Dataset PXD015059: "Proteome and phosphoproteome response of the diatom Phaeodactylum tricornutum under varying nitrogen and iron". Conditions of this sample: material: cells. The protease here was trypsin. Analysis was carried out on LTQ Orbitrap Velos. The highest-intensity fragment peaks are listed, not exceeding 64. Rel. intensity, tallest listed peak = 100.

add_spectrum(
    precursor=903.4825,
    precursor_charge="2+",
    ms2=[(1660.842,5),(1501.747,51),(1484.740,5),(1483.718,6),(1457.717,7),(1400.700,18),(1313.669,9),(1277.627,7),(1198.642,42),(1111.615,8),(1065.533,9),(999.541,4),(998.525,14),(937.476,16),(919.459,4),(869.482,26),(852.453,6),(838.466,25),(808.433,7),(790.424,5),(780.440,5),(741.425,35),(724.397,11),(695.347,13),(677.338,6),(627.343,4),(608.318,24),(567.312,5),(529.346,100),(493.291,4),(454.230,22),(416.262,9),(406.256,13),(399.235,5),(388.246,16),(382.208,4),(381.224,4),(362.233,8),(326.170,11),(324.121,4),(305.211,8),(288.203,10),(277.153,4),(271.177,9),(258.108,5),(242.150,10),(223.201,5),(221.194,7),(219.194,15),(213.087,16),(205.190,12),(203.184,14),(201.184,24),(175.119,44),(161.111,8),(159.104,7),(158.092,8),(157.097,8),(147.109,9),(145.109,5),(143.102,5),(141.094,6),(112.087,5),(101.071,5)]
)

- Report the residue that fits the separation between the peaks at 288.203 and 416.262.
  gap=128.059; residue=glutamine (Q); residue mass=128.059

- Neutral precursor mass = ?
  Neutral mass = 2 × (m/z − 1.00728) = 1804.950 Da.

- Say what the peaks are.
  175.119 is y1 +R | 288.203 is y2 +I | 416.262 is y3 +Q | 529.346 is y4 +L | 741.425 is y6 +PD | 869.482 is y7 +Q | 998.525 is y8 +E | 1111.615 is y9 +L | 1198.642 is y10 +S | 1313.669 is y11 +D | 1400.700 is y12 +S | 406.256 is b1 +(itraq8)-T | 493.291 is b2 +S | 608.318 is b3 +D | 695.347 is b4 +S | 808.433 is b5 +L | 937.476 is b6 +E | 1065.533 is b7 +Q | 1277.627 is b9 +PD | 158.092 is y1-NH3 | 271.177 is y2-NH3 | 399.235 is y3-NH3 | 627.343 is y5-NH3 | 724.397 is y6-NH3 | 852.453 is y7-NH3 | 677.338 is b4-H2O | 790.424 is b5-H2O | 919.459 is b6-H2O | 780.440 is a5 | 213.087 is internal-PD | 242.150 is internal-LQ | 258.108 is internal-EQ | 326.170 is internal-PDL | 454.230 is internal-QPDL | 567.312 is internal-PDLQI | 101.071 is imm. Q | 112.087 is imm. R-NH3 | 305.211 is tag ion

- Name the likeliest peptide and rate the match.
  {"(itraq8)-TSDSLEQPDLQIR": "99%"}

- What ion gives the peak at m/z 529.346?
  The annotation at m/z 529.346 is y4, which stands for the last 4 residues (LQIR), charge 1+.

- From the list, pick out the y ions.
  y1, y2, y3, y4, y6, y7, y8, y9, y10, y11 and y12.

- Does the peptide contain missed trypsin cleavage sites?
  Zero.